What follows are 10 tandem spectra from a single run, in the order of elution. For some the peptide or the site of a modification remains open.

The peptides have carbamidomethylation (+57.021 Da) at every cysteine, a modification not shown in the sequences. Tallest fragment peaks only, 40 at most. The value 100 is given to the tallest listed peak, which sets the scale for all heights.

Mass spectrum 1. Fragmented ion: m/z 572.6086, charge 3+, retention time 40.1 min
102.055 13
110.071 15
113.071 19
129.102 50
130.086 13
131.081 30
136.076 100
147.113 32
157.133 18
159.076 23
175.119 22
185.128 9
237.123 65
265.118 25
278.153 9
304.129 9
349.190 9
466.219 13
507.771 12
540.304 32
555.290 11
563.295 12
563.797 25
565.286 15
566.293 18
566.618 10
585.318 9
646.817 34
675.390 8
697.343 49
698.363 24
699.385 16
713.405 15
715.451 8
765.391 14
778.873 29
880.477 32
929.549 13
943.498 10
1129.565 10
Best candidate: GTYTYDATEKHVAMK picked at isotope +1, 99%
What each peak is: imm E (102.055); imm H (110.071); y1-H2O (129.102); y1-NH3 (130.086); a2 (131.081); imm Y (136.076); y1 (147.113); b2 (159.076); internal-TY-CO (237.123); internal-TY (265.118); y2 (278.153); b3-H2O (304.129); y3 (349.190); y9++ (507.771); y10++ (565.286); y5 (585.318); y11++ (646.817); y12++ (697.343); y6 (713.405); y13++ (778.873); y8 (943.498); y10 (1129.565)

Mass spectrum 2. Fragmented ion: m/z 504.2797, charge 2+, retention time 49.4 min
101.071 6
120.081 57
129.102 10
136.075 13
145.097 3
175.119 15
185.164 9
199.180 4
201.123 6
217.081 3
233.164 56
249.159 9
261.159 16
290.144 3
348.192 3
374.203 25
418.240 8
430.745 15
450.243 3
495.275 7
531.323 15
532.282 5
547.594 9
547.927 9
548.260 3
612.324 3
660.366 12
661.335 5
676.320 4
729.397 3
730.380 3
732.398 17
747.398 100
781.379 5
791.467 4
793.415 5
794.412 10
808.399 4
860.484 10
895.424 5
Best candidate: FLSEIKDR, 99%
What each peak is: imm F (120.081); y1 (175.119); internal-LS (201.123); internal-SE (217.081); a2 (233.164); b2 (261.159); y2 (290.144); b3 (348.192); y6++ (374.203); y3 (418.240); y7++ (430.745); precursor-H2O++ (495.275); y4 (531.323); y5 (660.366); y6 (747.398); y7 (860.484)

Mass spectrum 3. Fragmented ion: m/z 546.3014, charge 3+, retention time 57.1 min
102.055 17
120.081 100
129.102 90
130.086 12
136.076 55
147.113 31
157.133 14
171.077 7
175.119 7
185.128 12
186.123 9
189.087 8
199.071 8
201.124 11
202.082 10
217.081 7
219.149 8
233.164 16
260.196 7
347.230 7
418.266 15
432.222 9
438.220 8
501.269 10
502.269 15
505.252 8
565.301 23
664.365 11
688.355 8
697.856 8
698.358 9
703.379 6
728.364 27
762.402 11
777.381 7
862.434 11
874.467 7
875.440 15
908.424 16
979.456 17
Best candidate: LKEVYEEIDKLEK picked at isotope +1, 80% / something unlisted, 20%
What each peak is: imm E (102.055); y1-H2O (129.102); y1-NH3 (130.086); imm Y (136.076); y1 (147.113); y8++ (502.269); y11++ (697.856); y11++ iso1 (698.358); b6 (762.402)

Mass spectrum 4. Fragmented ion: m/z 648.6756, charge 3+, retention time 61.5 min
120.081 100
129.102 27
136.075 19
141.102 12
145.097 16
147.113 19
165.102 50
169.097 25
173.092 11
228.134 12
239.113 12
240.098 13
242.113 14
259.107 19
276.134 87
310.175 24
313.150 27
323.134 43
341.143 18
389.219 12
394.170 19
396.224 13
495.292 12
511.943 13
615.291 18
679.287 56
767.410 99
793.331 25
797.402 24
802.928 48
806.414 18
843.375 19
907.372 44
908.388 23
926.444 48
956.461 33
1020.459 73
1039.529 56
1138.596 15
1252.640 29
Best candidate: ANAT[-18.0106]APAINVLETEKEYK, 80% / something unlisted, 20%
What each peak is: y1-H2O (129.102); imm Y (136.075); y1 (147.113); b3-H2O (239.113); b3-NH3 (240.098); y2 (310.175); b4-NH3 (323.134); b5-NH3 (394.170); internal-PAIN (396.224); internal-PAINV (495.292); y13++ (767.410); y6 (797.402); y14++ (802.928); b9 (806.414); y7 (926.444); y8 (1039.529); y9 (1138.596); y10 (1252.640)

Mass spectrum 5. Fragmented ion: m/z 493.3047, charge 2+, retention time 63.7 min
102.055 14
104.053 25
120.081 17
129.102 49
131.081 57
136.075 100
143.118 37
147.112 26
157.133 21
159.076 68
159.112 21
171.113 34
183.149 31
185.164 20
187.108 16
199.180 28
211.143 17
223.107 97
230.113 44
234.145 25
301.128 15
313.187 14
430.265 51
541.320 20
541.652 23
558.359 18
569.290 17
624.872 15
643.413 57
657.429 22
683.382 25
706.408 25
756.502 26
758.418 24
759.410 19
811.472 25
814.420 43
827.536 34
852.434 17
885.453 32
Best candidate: SAALAQILAK, 75% / something unlisted, 25%
What each peak is: y1-H2O (129.102); a2 (131.081); y1 (147.112); b2 (159.076); b3 (230.113); internal-LAQ (313.187); y6 (643.413); y7 (756.502); y8 (827.536)

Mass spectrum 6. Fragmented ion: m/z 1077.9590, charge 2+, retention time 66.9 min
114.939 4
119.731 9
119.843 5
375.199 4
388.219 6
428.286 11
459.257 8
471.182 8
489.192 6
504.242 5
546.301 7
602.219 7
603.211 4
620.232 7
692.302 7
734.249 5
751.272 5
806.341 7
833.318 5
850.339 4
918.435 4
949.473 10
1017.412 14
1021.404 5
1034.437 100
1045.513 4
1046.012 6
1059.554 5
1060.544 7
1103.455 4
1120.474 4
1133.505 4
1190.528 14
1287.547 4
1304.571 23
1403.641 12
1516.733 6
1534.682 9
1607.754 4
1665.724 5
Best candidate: SENSAMMVNGVPMNGMENNK picked at isotope +1, 99%
What each peak is: y3 (375.199); b5-H2O (471.182); b5 (489.192); y4 (504.242); b6-H2O (602.219); b6-NH3 (603.211); b6 (620.232); y6 (692.302); b7-NH3 (734.249); b7 (751.272); y7 (806.341); b8-NH3 (833.318); b8 (850.339); y9-NH3 (1017.412); b10 (1021.404); y9 (1034.437); b11-NH3 (1103.455); b11 (1120.474); y10 (1133.505); y11 (1190.528); y12-NH3 (1287.547); y12 (1304.571); y13 (1403.641); y14 (1534.682); y15 (1665.724)

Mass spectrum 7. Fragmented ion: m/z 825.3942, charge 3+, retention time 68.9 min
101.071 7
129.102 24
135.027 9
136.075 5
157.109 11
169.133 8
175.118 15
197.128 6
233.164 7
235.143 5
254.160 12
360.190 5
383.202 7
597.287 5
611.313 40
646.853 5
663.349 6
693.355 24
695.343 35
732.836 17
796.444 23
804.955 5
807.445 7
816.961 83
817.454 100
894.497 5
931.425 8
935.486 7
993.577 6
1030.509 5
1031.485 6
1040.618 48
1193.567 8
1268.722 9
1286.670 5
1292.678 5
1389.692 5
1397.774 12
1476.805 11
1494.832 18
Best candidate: GVQQEVIDHSDGCIEIPQYGTK picked at isotope +1, 60% / something unlisted, 40%
What each peak is: imm Q (101.071); a2 (129.102); imm Y (136.075); y6 (693.355); y8 (935.486)

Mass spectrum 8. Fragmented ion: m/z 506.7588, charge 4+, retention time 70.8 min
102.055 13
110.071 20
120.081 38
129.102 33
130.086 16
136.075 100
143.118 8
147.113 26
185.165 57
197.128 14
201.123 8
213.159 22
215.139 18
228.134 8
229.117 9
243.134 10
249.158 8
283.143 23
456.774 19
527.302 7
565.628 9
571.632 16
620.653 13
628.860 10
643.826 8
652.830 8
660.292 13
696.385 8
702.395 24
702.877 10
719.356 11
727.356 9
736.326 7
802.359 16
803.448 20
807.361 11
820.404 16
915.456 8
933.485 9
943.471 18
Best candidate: YFATDRTDIHTLEEAIK picked at isotope +1, 90%
What each peak is: imm E (102.055); imm H (110.071); imm F (120.081); y1-H2O (129.102); y1-NH3 (130.086); imm Y (136.075); y1 (147.113); internal-TL-H2O (197.128); internal-DI-CO (201.123); internal-TL (215.139); internal-DI (229.117); internal-LE (243.134); a2 (283.143); y9++ (527.302); y15+++ (571.632); y16+++ (620.653); y7 (803.448)

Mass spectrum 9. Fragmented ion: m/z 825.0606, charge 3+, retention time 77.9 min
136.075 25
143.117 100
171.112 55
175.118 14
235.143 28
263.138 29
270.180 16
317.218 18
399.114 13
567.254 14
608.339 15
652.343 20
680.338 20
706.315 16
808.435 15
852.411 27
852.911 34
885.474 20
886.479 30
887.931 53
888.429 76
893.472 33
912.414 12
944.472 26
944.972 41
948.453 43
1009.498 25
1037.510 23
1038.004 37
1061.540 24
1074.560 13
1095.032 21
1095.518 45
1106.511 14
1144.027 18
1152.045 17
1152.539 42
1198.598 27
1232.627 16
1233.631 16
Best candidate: AVNNGEIAYN[+0.9840]DIHLSQMAQEVR, 90%
What each peak is: imm Y (136.075); a2 (143.117); b2 (171.112); y1 (175.118); b6-H2O (567.254); b7-H2O (680.338); y14++ (852.911); y15++ (888.429); y16++ (944.972); y8 (948.453); y17++ (1009.498); y18++ (1038.004); y9 (1061.540); y19++ (1095.032); y20++ (1152.045); y20++ iso1 (1152.539); y10 (1198.598)

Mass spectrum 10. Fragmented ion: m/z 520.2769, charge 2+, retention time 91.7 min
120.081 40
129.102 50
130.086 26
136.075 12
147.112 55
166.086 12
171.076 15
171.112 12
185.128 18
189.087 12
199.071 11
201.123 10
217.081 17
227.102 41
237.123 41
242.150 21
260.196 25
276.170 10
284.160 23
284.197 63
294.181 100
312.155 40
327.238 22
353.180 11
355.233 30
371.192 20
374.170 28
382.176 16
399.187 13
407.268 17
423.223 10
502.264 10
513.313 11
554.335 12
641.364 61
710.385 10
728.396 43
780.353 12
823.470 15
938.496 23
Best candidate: no peptide assigned

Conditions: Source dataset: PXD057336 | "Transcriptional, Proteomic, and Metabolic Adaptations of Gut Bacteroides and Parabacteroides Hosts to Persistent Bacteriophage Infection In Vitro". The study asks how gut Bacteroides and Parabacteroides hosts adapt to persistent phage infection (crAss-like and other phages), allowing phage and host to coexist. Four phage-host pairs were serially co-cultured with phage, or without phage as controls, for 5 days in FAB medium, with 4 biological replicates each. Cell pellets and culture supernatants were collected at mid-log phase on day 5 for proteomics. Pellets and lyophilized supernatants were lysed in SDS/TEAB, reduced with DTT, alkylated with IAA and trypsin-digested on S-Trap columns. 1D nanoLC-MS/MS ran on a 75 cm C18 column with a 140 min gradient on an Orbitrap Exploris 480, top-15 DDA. Proteins were cut into peptides with trypsin. Mass spectrometer Orbitrap Exploris 480, fragmentation HCD.